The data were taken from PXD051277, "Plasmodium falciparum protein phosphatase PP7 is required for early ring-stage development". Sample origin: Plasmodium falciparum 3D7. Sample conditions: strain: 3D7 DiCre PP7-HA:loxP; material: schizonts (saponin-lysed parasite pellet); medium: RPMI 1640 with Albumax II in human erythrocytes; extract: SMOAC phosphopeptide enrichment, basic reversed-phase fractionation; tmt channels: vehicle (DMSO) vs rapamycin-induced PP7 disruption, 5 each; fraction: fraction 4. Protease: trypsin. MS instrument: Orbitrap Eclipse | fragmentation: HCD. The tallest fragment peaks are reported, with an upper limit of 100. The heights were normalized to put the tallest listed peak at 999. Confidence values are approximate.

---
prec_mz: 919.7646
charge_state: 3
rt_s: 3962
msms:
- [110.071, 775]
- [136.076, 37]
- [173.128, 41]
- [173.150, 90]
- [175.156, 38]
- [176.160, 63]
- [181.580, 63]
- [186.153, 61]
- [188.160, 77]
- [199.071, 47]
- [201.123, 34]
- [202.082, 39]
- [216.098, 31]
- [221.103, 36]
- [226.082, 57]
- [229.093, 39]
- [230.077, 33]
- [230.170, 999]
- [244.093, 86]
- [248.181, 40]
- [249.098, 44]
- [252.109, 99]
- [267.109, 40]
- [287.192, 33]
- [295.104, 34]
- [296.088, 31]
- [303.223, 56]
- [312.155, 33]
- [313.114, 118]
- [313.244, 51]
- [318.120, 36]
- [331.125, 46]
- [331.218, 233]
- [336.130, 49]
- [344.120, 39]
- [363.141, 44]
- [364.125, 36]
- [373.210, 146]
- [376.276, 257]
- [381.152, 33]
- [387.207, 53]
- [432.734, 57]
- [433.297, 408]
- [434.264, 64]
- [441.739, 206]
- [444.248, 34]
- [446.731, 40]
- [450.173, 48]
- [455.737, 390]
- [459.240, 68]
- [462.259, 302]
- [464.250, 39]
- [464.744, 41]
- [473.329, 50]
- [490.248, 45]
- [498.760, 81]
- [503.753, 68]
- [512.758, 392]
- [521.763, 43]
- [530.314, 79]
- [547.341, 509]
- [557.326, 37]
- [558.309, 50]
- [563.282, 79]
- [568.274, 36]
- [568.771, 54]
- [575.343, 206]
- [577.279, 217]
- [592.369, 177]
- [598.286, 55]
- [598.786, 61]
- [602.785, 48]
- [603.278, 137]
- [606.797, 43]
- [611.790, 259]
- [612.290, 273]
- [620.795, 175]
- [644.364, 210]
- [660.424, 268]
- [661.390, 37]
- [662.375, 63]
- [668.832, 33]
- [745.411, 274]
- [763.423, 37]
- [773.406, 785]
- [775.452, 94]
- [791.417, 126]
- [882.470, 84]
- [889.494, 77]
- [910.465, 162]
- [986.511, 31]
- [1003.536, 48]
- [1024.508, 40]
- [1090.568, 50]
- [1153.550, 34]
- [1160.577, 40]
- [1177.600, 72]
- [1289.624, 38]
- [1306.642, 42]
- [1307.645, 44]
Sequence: (tmt)-TMLS(ph)EHNESIESSNNDINGK(tmt)
How sure: possible, 55%
Other possibilities: (tmt)-TMLSEHNES(ph)IESSNNDINGK(tmt), possible, 40%
The site of the modification is ambiguous.
Species: Plasmodium falciparum
Measured neutral mass: 2756.272 Da
Annotation (first sequence): cleaved tag 230.170; b5-98 773.406; imm(H) 110.071; y3 547.341; y2 433.297; b7-98(2+) 512.758; b6-98(2+) 455.737; b2 462.259; y4 660.424; y1 376.276; b1 331.218; b8-98(2+) 577.279; b4-98 644.364; b3 575.343; b9-98(2+) 620.795; b6-98 910.465; NES-18 internal 313.114; HN internal 252.109; y5 775.452; NE internal 244.093; y3-17 530.314; y6 889.494; y9 1177.600; a2 434.264; NE-18 internal 226.082; a1 303.223; y8 1090.568; y7 1003.536; NES internal 331.125; EH-18 internal 249.098; y10 isotope 1307.645; EHN-18 internal 363.141; y10 1306.642; SI-28 internal 173.128; y9-17 1160.577; EH internal 267.109; b7-98 1024.508; NN internal 229.093; SN internal 202.082; NND internal 344.120; y10-17 1289.624; b2-18 444.248; b8-98 1153.550; SI internal 201.123; EHN internal 381.152; ND internal 230.077; NE-28 internal 216.098; y7-17 986.511